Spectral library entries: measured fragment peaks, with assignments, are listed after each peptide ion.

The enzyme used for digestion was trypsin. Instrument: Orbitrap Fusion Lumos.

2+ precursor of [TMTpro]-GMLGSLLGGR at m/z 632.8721
175.118 5 y1
226.817 8
226.833 1
230.170 3
233.179 3
272.134 5 y3-NH3
289.162 2 y3
305.213 3 cleaved tag
323.225 2
362.235 3 b1
375.709 2
385.220 3 y4-NH3
388.288 2
402.245 2 y4
423.246 2
451.318 4
459.242 2
465.282 1 a2
467.270 3
476.277 1
493.276 5 b2
515.328 3 y5
523.286 2
547.370 1
548.371 7
556.341 1
574.351 3
602.361 1 y6
606.361 4 b3
611.861 2
623.867 3 parent-H2O++
642.357 1 y7-NH3
659.382 6 y7
663.379 4 b4
702.357 1
722.416 1 a5
732.404 6 b5-H2O
737.414 5
750.412 15 b5
755.436 1 y8-NH3
772.466 5 y8
815.444 1
835.503 3 a6
845.484 2 b6-H2O
850.501 1
863.496 12 b6
903.503 3 y9
947.497 2
951.518 1
960.522 4
976.577 3 b7
1014.540 2
1032.557 8
1033.590 2
1035.567 5
1085.587 3
1086.574 14
1089.588 6
1092.587 3
1103.597 100
1107.604 76
1109.618 23
1131.591 8
1135.598 6
Confidence: 99%

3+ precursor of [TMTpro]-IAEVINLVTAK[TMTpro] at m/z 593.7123
120.081 29
175.118 11
200.139 5
201.123 4
216.098 19
226.814 24
226.830 22
228.134 14
230.170 5
233.165 5
288.203 9
303.665 5
305.214 12 cleaved tag
326.176 4
345.224 7
354.214 4
355.069 4
356.071 5
359.227 7
360.710 5
371.240 5
415.769 8
418.299 11 b1
429.243 9
436.255 15
451.319 36 y1
472.287 29
489.335 9 b2
522.357 25 y2
536.286 30
551.281 54
585.370 33
618.377 53 b3
623.404 58 y3
634.318 24
636.317 14
649.369 18
650.374 18
652.328 94
717.446 100 b4
722.473 18 y4
732.440 32
733.442 37
765.411 20
797.438 21
809.462 9
812.464 11
830.529 25 b5
834.434 10
835.439 11
860.496 8
861.499 15
931.508 5
944.574 33 b6
947.529 16
948.531 17
964.499 5
980.507 6
1012.533 6
1013.533 9
1057.663 3 b7
1456.774 3
1464.795 3
1468.808 6
Confidence: 99%

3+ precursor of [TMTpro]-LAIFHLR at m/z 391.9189
110.071 13 imm. H
120.081 26 imm. F
175.119 18 y1
195.655 2
213.134 21 y3++
226.812 5
226.828 9
251.150 5 int(HL)
257.140 3 int(FH-CO)
268.107 4
271.176 5 y2-NH3
285.134 16 int(FH)
286.668 8 y4++
288.202 20 y2
305.214 11 cleaved tag
343.210 1 y5++
347.219 2
373.199 2
390.223 3
390.303 14 a1
398.218 8 int(IFH)
408.235 8 y3-NH3
417.292 4
418.299 68 b1
425.261 48 y3
461.340 7 a2
488.333 5
489.335 100 b2
555.304 6 y4-NH3
572.329 62 y4
574.425 6 a3
602.419 21 b3
685.413 11 y5
739.424 1 y6-NH3
749.489 3 b4
756.450 15 y6
869.530 4
Confidence: 99%

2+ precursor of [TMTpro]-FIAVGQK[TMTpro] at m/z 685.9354
226.817 69
226.833 14
230.170 30
233.181 12
235.119 11
239.095 6
255.145 5
272.171 52
272.189 4
305.214 33 cleaved tag
320.691 22
323.225 44
334.689 12
355.071 7
359.030 12
360.029 13
361.026 15
378.204 15
388.290 9
406.263 9
424.288 16 a1
431.087 9
434.257 46
451.320 46 y1
452.284 57 b1
491.279 10
508.297 6
518.325 8
531.310 18
537.375 9 a2
548.375 4
565.368 33 b2
575.339 5
579.383 12 y2
617.322 7
619.336 26
636.403 100 b3
645.376 5
646.382 21
708.484 5
716.400 5
732.423 9
735.470 50 b4
736.476 52
759.466 6
792.498 8 b5
793.496 11
806.507 20 y5
807.509 26
860.487 6
919.593 10 y6
920.593 15
921.561 8
1067.664 6
1139.698 5
1142.709 11
1193.716 6
1198.729 5
1209.749 10
1210.734 79
1213.737 6
1214.739 33
1216.751 52
1218.766 5
Confidence: 99%

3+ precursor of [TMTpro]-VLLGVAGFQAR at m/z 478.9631
120.080 8 imm. F
157.097 3 int(GV)
158.092 2 y1-NH3
175.118 8 y1
177.102 4 int(GF-CO)
205.096 2 int(GF)
226.815 3
226.831 2
229.129 2 y2-NH3
230.169 1
246.155 6 y2
261.145 2 y4++
276.133 6 int(FQ)
293.160 2
299.061 2
300.061 3
305.214 5 cleaved tag
315.729 4
333.154 4 int(GFQ)
340.160 3
344.239 4
356.070 4
357.187 5 y3-NH3
374.214 13 y3
376.287 11 a1
403.274 2
404.192 3 int(AGFQ)
404.282 51 b1
451.320 3
475.228 1
489.370 5 a2
504.254 2 y4-NH3
516.362 4
517.366 78 b2
521.281 15 y4
543.263 1
561.276 3 y5-NH3
578.303 76 y5
602.454 3 a3
630.450 19 b3
632.312 3 y6-NH3
643.484 1
649.340 75 y6
686.469 5
687.471 100 b4
747.466 1
748.408 6 y7
758.545 3 a5
786.539 9 b5
788.406 1 y8-NH3
805.429 22 y8
918.513 2 y9
Confidence: 99%

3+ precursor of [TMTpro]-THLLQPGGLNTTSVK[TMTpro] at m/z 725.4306
212.103 21 int(PGG)
216.097 4 int(NT)
226.826 12
230.170 6
233.178 4
250.151 4
258.166 16
272.164 46 b2++
297.191 25
305.214 9 cleaved tag
314.708 10
323.134 9
325.186 15 int(PGGL)
328.706 85 b3++
371.250 10
385.248 38 b4++
393.761 18
406.262 24 b1
408.224 4
422.203 8
435.279 11
439.229 20 int(PGGLN)
449.277 65 b5++
451.319 92 y1
515.326 10 a2
522.267 7
525.310 8 b2-H2O
526.312 8 b7++
543.320 100 b2
550.387 40 y2
554.824 16 b8++
628.410 19 a3
630.864 7 y10-NH3++
637.420 72 y3
639.371 18 y10++
656.404 68 b3
694.390 5 y11-H2O++
717.469 7
738.467 49 y4
741.493 9 a4
769.488 69 b4
786.514 15
821.505 3 y5-H2O
839.514 27 y5
869.550 13 a5
896.547 3
897.546 89 b5
935.545 4 y6-H2O
936.532 5 y6-NH3
953.557 25 y6
1007.570 3
1066.644 3 y7
1108.642 3 b8
1117.599 3
1123.652 4
1180.690 5 y9
1181.686 5 y9 isotope
1260.717 6 y10-NH3
1277.735 21 y10
1289.827 10
1291.827 9
1292.833 10
1294.841 12
1295.839 15
Confidence: 99%